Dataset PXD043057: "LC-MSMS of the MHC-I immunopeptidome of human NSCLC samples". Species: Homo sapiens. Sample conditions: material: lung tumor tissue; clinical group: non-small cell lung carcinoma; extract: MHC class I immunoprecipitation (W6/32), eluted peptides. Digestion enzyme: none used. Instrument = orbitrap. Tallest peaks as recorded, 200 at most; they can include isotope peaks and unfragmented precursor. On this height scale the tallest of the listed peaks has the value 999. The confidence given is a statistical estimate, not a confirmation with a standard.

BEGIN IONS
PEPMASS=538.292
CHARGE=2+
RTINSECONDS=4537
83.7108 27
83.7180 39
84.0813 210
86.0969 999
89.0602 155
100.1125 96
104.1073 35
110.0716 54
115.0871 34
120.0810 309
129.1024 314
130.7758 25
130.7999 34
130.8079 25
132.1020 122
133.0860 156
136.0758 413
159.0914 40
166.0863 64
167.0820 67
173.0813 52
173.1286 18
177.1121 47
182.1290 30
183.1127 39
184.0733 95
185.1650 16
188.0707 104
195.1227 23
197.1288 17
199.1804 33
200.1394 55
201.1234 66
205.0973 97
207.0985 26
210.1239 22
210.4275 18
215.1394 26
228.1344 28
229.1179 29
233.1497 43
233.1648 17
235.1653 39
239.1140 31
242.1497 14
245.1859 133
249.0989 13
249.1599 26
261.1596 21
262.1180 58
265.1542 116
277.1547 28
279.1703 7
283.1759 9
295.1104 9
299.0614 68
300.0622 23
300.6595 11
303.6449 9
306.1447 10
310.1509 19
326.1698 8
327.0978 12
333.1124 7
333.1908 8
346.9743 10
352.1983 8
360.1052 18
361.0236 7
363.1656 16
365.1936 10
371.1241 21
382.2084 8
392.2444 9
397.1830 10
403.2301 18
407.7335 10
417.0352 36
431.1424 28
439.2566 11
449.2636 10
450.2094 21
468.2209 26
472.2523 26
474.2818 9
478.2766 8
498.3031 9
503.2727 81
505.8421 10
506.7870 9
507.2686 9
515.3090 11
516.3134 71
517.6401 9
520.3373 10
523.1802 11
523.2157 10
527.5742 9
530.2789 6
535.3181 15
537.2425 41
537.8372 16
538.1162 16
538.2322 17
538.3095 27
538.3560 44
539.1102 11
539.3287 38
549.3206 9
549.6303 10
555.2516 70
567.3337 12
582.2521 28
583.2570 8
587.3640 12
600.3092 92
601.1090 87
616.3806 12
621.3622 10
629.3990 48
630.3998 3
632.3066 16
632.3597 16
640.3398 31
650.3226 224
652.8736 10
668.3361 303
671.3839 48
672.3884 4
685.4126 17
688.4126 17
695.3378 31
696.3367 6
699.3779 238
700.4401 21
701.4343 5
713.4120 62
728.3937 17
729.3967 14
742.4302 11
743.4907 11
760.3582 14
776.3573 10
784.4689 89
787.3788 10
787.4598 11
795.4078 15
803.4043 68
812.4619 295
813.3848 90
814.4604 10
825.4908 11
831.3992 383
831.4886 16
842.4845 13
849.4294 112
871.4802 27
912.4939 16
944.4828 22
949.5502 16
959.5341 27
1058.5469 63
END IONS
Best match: THASASLYLL 99%
Bond coverage: 8 of 9; Protein's organism: Homo sapiens; Measured neutral mass: 1074.569 Da; Order not shown by the fragments: T1-H2
Fragment assignments: 86.0969 imm(L/I), 110.0716 imm(H), 132.1020 y1, 136.0758 imm(Y), 239.1140 b2, 245.1859 y2, 310.1509 b3, 397.1830 b4, 450.2094 b5-H2O, 468.2209 b5, 555.2516 b6, 640.3398 a7, 650.3226 b7-H2O, 668.3361 b7, 803.4043 a8, 813.3848 b8-H2O, 831.3992 b8, 944.4828 b9